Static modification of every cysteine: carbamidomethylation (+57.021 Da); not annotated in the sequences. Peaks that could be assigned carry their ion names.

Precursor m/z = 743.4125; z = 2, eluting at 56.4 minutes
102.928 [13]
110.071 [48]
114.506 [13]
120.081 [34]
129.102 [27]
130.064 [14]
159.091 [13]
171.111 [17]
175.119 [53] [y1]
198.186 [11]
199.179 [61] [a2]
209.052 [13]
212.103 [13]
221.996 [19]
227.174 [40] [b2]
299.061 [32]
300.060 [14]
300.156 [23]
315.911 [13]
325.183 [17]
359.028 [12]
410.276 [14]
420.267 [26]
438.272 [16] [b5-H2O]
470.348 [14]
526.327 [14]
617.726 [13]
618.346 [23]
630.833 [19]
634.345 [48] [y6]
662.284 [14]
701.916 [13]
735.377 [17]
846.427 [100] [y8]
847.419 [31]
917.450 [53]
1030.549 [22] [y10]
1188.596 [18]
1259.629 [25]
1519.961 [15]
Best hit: LLAGTLAPDSGTLTR
Confidence in the match: 90%
Molecular formula: C64H112N18O22; Cleavages seen: 5 of 14; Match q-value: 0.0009; Protein match: ABC-type transport system, ATPase component (NITMOv2_4101, A0A0K2GHP9); Residues: 378-392; Measured neutral mass: 1484.810 Da; Stretches of unproven order: A3-T5, L6-A7, P8-D9, S10-T14

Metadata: The sample comes from Nitrospira moscoviensis. Experimental condition: run type: fraction series; strain: M-1; genome: NZ_CP011801.1; material: cells; medium: NOB mineral salts medium with nitrite; setting: membrane bioreactor, steady state; extract: soluble protein fraction, high pH reversed-phase fractionated; fraction: high pH fraction 6. Digestion protease: trypsin. MS instrument: Q Exactive.